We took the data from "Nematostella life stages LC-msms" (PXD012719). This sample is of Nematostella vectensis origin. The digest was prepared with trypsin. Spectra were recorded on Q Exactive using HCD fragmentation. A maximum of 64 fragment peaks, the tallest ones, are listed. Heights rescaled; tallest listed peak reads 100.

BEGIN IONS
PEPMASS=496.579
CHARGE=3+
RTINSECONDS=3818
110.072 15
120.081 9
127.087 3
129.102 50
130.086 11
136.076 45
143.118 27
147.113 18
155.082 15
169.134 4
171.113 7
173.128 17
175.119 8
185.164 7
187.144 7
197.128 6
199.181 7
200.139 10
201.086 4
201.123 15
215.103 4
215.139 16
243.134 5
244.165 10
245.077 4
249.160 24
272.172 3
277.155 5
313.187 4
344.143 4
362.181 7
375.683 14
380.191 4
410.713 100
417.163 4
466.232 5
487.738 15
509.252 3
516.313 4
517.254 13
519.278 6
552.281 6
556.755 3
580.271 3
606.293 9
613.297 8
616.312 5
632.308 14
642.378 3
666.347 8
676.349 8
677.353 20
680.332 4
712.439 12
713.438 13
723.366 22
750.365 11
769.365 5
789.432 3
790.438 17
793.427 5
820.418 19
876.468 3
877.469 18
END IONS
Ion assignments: 147.113 y1; 632.308 y5; 769.365 y6; 556.755 y9++; 606.293 y10++; 277.155 b2; 129.102 y1-H2O; 130.086 y1-NH3; 249.160 a2; 344.143 VDE internal; 110.072 immonium H; 136.076 immonium Y
Likeliest peptide: YLVDEVHPEMQK (90%)
Mods: none | Chemical formula: C66H102N16O21S | Bonds covered: 5 of 11 | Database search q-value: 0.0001 | Species: Nematostella vectensis | Measured neutral mass: 1486.715 Da | Residues the ladder does not order: Y1-L2, D4-V6, P8-Q11